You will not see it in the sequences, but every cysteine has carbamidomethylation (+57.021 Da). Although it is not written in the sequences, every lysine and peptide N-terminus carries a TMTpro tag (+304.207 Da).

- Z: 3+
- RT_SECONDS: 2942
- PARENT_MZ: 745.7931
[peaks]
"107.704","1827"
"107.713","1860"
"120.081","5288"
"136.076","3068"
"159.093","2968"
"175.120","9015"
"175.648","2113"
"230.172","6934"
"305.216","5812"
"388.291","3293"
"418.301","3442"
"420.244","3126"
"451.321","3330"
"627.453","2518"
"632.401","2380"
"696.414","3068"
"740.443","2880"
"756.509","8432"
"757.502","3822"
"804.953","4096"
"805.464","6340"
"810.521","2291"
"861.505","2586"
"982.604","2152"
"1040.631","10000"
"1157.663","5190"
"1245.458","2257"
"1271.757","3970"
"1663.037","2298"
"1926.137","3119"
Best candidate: DKLLSAQDEILLLR (0.90)
Modifications: only the fixed ones
Chemical formula: C88[13C]14H177N21[15N]4O29
Monoisotopic mass: 2234.3495 Da
Mass error: +3.6 ppm
Explained intensity: 37%
Bonds covered: 6 of 13
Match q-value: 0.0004
Taxon: Mus musculus
Observed mass: 2234.357 Da
Order taken from the database: K2-L4, S5-D8
Annotated peaks: {"y1": 175.12, "intact tag": 305.22, "b1": 420.24, "y5": 627.45, "b8(2+)": 740.44, "y6": 756.51, "b9(2+)": 804.95, "b10(2+)": 861.51, "y10": 1157.66}

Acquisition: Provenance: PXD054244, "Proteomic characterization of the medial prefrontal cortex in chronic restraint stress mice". The sample is from Mus musculus. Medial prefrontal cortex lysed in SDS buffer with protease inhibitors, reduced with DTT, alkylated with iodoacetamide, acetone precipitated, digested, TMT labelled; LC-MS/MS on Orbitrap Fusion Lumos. Recorded for this sample: material: medial prefrontal cortex. The digest was prepared with trypsin. These spectra were measured on Orbitrap Fusion Lumos.